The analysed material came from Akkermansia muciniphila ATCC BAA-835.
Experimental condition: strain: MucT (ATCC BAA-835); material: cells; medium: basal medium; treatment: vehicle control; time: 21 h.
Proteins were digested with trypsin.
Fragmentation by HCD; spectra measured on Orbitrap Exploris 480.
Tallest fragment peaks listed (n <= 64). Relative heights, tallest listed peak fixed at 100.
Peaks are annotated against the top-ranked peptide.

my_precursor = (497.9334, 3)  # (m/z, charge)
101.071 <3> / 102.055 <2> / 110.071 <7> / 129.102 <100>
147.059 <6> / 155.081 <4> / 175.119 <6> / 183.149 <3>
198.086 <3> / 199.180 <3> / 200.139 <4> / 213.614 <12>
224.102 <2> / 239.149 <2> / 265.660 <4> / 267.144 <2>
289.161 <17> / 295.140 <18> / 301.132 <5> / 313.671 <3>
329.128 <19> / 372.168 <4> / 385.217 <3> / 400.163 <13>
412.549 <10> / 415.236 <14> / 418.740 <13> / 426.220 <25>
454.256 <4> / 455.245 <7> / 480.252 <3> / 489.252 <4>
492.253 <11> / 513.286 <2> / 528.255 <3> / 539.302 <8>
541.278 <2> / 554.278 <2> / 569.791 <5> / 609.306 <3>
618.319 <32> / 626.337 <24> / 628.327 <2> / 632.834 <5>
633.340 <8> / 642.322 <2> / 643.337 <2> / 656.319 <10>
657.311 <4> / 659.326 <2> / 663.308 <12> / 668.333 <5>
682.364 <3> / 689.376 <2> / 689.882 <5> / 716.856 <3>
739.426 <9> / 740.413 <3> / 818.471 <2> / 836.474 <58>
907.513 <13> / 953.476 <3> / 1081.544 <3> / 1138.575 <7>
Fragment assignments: 101.071: a2+, 110.071: Imm-H, 155.081: int PG, 175.119: y1+, 200.139: int AK, 213.614: y4++, 239.149: b3-H2O+, 289.161: y3+, 313.671: y6++, 329.128: int PGC[Propionamide], 400.163: int PGC[Propionamide]A, 412.549: y12+++, 418.740: y8++, 426.220: y4+, 454.256: y9++, 455.245: y13+++, 492.253: parent-NH3+++, 539.302: y5+, 541.278: y10++, 569.791: y11++, 609.306: y6-NH3+, 618.319: y12++, 626.337: y6+, 656.319: b7+, 682.364: y13++, 739.426: y7+, 818.471: y8-H2O+, 836.474: y8+, 907.513: y9+, 953.476: b10+, 1081.544: y10+, 1138.575: y11+
Top hit: GAKPGC[Propionamide]APLSIHGGR (0.90)
Monoisotopic mass: 1490.7776 Da
Mass error: +0.5 ppm
Intensity explained: 59%
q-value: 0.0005